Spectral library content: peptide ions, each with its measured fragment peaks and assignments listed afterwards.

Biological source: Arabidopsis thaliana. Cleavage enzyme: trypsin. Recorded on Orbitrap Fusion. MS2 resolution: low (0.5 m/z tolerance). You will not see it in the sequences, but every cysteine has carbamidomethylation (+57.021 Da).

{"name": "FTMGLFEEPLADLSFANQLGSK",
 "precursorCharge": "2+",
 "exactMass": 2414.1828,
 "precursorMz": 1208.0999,
 "mz_values": [291.17,318.08,356.15,404.20,419.23,437.25,438.25,505.29,522.34,532.29,533.17,548.24,550.32,646.43,661.39,679.35,717.39,718.27,790.52,808.35,864.54,951.47,952.47,955.33,1064.70,1065.73,1165.77,1179.61,1180.59,1181.77,1250.69,1251.60,1443.78,1460.71,1461.73,1462.61,1571.90,1589.71,1590.79,1591.95],
 "intensity_values": [0.179,0.113,0.122,0.153,0.130,0.223,0.133,0.251,0.218,0.302,0.179,0.129,0.187,0.133,0.202,0.225,0.401,0.154,0.124,0.116,0.296,0.408,0.247,0.170,0.408,0.179,0.120,0.536,0.213,0.122,0.308,0.208,0.141,1.000,0.903,0.296,0.160,0.144,0.194,0.141],
 "annotation": ["y3","","","y4","b4-H2O","b4","","","a5","y5","","","b5","y6","","b6-H2O","y7","y7 iso1","","b7-H2O","y8","y9","y9 iso1","b8","y10","y10 iso1","","y11","y11 iso1","","y12","y12 iso1","y14-NH3","y14","y14 iso1","","y15-H2O","y15","",""]}
Reliability: confident

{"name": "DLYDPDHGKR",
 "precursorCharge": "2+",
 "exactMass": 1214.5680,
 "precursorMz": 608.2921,
 "mz_values": [128.99,136.07,175.06,201.25,229.17,249.13,279.05,346.11,355.26,392.28,494.27,497.32,498.29,535.41,537.30,543.72,546.36,550.68,560.40,563.35,568.38,570.52,581.57,586.51,596.74,598.44,599.36,612.19,662.62,708.41,709.38,710.35,806.27,807.26,824.40,825.36,987.42,988.46,1017.57,1041.42],
 "intensity_values": [0.058,0.240,0.100,0.480,0.175,0.088,0.096,0.073,0.417,0.083,0.192,0.307,0.114,0.075,0.060,0.056,0.064,0.075,0.057,0.096,0.109,0.073,0.084,0.089,0.064,0.062,0.144,0.086,0.074,0.060,1.000,0.347,0.141,0.073,0.363,0.124,0.277,0.179,0.080,0.075],
 "annotation": ["","Imm-Y","y1","a2","b2","","","y6-H2O++","y6++","b3","y8++","y4","y4 iso1","","","","","y9++","","","","","","","","","precursor-H2O++","y5","","","y6","y6 iso1","","","y7","y7 iso1","y8","y8 iso1","","b9"]}
Reliability: confident

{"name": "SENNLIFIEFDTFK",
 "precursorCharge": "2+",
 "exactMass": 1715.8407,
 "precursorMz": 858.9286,
 "mz_values": [216.97,229.07,294.17,341.12,342.21,395.23,399.18,410.29,411.19,427.53,428.23,445.30,505.37,506.19,510.47,523.09,524.23,530.41,540.26,541.41,558.26,559.29,653.32,657.44,671.15,753.54,768.33,786.33,787.47,810.57,899.56,900.64,986.02,1046.53,1047.61,1048.59,1159.59,1160.64,1161.67,1273.70],
 "intensity_values": [0.121,0.190,0.138,0.106,0.114,0.147,0.106,0.138,0.135,0.108,0.187,0.174,0.095,0.129,0.137,0.130,0.106,0.104,0.114,0.104,0.249,0.124,0.112,0.197,0.150,0.129,0.140,0.294,0.195,0.094,0.209,0.153,0.099,1.000,0.634,0.200,0.469,0.310,0.288,0.122],
 "annotation": ["b2","","y2","","","y3","","","","","b4-NH3","b4","","","","","","","b5-H2O","","b5","b5 iso1","b6-H2O","y5","","","y6-H2O","y6","y6 iso1","","y7","y7 iso1","","y8","y8 iso1","","y9","y9 iso1","",""]}
Reliability: confident

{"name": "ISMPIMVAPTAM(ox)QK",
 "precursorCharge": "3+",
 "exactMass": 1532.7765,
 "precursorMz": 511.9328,
 "mz_values": [129.15,171.13,183.16,187.13,201.06,211.19,258.08,262.16,270.17,314.28,327.18,341.25,342.16,345.41,346.24,347.09,353.16,411.27,413.31,417.23,422.26,429.27,441.37,493.38,524.32,530.44,542.26,594.31,610.32,627.33,628.41,641.45,655.33,673.46,691.37,692.37,698.51,699.57,762.51,797.52],
 "intensity_values": [0.147,0.139,0.225,0.120,0.176,0.238,0.136,0.126,0.121,0.198,0.138,0.115,0.362,0.122,0.463,0.131,0.124,0.320,0.145,0.190,0.132,0.267,0.147,0.284,0.143,0.225,0.438,0.380,0.123,0.571,0.125,0.129,0.261,0.307,1.000,0.120,0.174,0.116,0.287,0.115],
 "annotation": ["y1-H2O","","b2-H2O","","b2","","y2-NH3","","","b3-H2O","","","","","y6++","","","b4-H2O","b8-H2O++","","","b4","","y4","b5-H2O","","b5","y5","","","","","b6-H2O","b6","y6","y6 iso1","","","y7",""]}
Reliability: confident

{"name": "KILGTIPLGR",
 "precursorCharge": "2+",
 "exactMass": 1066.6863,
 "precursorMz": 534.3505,
 "mz_values": [129.06,133.07,136.02,147.07,175.13,177.18,191.07,197.22,201.12,211.15,215.14,229.18,244.18,249.17,300.16,308.21,377.50,378.59,379.35,395.22,421.23,428.22,442.28,513.45,517.36,654.39,670.45,671.36,713.41,714.45,755.45,756.41,757.38,808.44,825.51,826.47,827.48,838.56,939.62,940.58],
 "intensity_values": [0.411,0.191,0.173,0.129,0.129,0.111,0.111,0.196,0.235,0.097,0.096,0.134,0.125,0.138,0.124,0.234,0.130,0.220,0.126,0.110,0.134,0.110,0.194,0.203,0.127,0.139,0.302,0.100,0.455,0.145,0.216,0.233,0.250,0.102,0.100,1.000,0.434,0.119,0.337,0.148],
 "annotation": ["","","","","y1","","","","","","y2-NH3","","","","","","","","","b4-NH3","","","y4","b5","","","","","y7","y7 iso1","","","","","","y8","y8 iso1","","y9","y9 iso1"]}
Reliability: confident